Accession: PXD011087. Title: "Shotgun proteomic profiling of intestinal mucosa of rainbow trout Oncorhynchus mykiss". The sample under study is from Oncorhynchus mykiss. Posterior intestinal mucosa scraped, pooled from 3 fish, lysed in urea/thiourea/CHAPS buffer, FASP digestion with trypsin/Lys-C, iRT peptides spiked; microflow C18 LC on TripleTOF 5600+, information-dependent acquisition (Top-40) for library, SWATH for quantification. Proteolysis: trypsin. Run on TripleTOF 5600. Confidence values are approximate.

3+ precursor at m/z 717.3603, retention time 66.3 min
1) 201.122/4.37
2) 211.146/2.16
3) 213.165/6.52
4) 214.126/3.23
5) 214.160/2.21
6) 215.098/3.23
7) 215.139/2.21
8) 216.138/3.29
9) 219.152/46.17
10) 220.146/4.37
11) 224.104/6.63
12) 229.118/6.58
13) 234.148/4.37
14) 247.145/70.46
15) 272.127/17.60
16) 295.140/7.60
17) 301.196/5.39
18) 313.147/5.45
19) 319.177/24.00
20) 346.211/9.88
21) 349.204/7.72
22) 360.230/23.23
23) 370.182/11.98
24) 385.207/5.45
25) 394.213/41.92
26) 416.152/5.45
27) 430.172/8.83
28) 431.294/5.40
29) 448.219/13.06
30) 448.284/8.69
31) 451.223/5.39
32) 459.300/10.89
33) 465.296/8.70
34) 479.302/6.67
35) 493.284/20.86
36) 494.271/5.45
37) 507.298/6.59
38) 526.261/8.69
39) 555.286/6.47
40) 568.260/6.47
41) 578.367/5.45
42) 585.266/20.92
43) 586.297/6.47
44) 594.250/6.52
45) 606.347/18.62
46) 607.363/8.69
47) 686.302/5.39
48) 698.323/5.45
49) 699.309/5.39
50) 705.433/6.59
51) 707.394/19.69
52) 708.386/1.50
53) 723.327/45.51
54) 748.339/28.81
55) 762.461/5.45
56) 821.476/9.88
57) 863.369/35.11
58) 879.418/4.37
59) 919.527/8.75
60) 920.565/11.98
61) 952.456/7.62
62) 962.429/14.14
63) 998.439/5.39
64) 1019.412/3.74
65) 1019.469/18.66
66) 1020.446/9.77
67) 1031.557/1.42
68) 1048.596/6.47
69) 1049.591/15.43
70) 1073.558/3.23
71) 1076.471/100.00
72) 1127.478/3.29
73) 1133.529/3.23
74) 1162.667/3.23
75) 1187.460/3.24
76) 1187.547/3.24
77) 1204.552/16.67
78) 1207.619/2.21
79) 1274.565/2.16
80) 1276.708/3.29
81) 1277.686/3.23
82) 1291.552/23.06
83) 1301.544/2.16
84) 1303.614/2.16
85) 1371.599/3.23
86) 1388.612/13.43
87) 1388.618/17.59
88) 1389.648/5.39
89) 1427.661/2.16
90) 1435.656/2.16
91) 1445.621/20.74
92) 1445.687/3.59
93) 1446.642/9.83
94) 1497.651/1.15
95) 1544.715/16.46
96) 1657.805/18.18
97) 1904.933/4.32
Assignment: FVFVLVGPSQGGVDYHESGR
Match confidence: very high
Modifications: none
Molecular formula: C98H144N26O29
Calculated monoisotopic mass: 2149.0593 Da
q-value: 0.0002
Labelled peaks: 219.152 [a2], 247.145 [b2], 272.127 [GVD internal], 319.177 [y3], 346.211 [VFV internal], 360.230 [FVL internal], 394.213 [b3], 430.172 [YHE internal], 448.219 [y4], 459.300 [VFVL internal], 493.284 [b4], 526.261 [PSQGGV internal], 585.266 [y5], 586.297 [y17^3], 594.250 [y11-17^2], 686.302 [y13-17^2], 705.433 [b6], 723.327 [y14^2], 748.339 [y6], 762.461 [b7], 863.369 [y7], 952.456 [y18^2], 962.429 [y8], 1019.469 [y9], 1076.471 [y10], 1204.552 [y11], 1274.565 [y12-17], 1291.552 [y12], 1371.599 [y13-17], 1388.618 [y13], 1445.621 [y14], 1544.715 [y15], 1657.805 [y16]